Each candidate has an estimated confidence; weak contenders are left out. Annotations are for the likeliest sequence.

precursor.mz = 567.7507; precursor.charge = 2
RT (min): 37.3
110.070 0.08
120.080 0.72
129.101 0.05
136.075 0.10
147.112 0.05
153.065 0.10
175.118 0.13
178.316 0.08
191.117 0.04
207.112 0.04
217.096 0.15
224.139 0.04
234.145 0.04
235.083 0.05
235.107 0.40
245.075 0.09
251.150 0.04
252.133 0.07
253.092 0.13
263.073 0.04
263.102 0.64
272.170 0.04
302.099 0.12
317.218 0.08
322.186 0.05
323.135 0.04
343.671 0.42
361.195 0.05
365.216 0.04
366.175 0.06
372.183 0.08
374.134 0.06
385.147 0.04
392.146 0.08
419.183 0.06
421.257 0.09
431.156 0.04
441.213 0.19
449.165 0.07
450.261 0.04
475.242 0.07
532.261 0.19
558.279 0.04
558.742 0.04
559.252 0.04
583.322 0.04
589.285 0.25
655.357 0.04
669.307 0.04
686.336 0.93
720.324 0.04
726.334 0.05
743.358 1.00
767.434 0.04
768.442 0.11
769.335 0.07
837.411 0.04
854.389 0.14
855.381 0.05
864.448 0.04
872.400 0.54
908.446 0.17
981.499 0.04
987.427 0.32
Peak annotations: {"y1": 175.118, "y2": 361.195, "y3": 475.242, "y4": 532.261, "y5": 589.285, "y6": 686.336, "y6 2+": 343.671, "y7": 743.358, "y7 2+": 372.183, "y8": 872.400, "y9": 987.427, "b2": 263.102, "b3": 392.146, "b4": 449.165, "y6-NH3": 669.307, "y7-NH3": 726.334, "y8-H2O": 854.389, "y8-NH3": 855.381, "b3-H2O": 374.134, "b4-H2O": 431.156, "a2": 235.107, "prec-H2O 2+": 558.742, "DE internal": 245.075, "DEG internal": 302.099, "immonium F": 120.080}
Peptide matches:
- FDEGPGGNWR [confident, 99%]
Modifications: none; Chemical formula: C50H67N15O16; Precursor error: -1.9 ppm; Intensity explained: 72%; Observed mass: 1133.487 Da; Peptide ends: one end was not made by the enzyme; Residues whose order the peaks leave open: none

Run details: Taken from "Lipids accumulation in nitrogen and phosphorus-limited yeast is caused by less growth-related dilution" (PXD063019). The study's record names Yarrowia lipolytica and Rhodotorula toruloides. The sample: strain: IFO0880; material: cells; method: label-free data-dependent acquisition, Orbitrap Fusion Lumos. Enzyme: trypsin. Fragmentation was carried out by HCD.